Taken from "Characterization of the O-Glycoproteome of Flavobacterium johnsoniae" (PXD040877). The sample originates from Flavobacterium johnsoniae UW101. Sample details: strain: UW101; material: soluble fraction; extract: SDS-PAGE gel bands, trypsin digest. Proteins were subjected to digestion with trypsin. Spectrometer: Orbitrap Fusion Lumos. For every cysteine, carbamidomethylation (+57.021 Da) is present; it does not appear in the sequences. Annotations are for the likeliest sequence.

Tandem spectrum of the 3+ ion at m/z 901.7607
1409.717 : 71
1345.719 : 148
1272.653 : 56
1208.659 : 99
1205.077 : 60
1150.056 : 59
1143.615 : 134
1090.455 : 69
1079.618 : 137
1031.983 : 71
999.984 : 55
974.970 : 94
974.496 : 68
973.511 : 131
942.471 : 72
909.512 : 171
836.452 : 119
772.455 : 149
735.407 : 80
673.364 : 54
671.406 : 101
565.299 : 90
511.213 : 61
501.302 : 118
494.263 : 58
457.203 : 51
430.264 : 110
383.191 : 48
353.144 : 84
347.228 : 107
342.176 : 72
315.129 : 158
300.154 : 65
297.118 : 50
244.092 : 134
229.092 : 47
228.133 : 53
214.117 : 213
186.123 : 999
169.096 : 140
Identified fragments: {"a2": 186.123, "b2": 214.117, "internal VQ": 228.133, "internal NN": 229.092, "internal QD": 244.092, "internal DAL": 300.154, "internal QDA": 315.129, "b3": 342.176, "y3": 347.228, "y4-CH4SO": 430.264, "b4": 457.203, "y4": 494.263, "y5-CH4SO": 501.302, "b5-NH3": 511.213, "y5": 565.299, "y7-CH4SO": 671.406, "y7": 735.407, "y8-CH4SO": 772.455, "y8": 836.452, "y9-CH4SO": 909.512, "y9": 973.511, "y18-CH4SO++": 999.984, "y18++": 1031.983, "y11-CH4SO": 1079.618, "y11": 1143.615, "y12-CH4SO": 1208.659, "y12": 1272.653, "y13-CH4SO": 1345.719, "y13": 1409.717}
Sequence: NVQDALDFNNYHEGIHTGIAM[Oxidation]SLK
Match probability: 0.99
Precursor mass error: -5.8 ppm; Intensity explained: 83%; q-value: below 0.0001; Taxon: Flavobacterium johnsoniae; Neutral mass: 2702.260 Da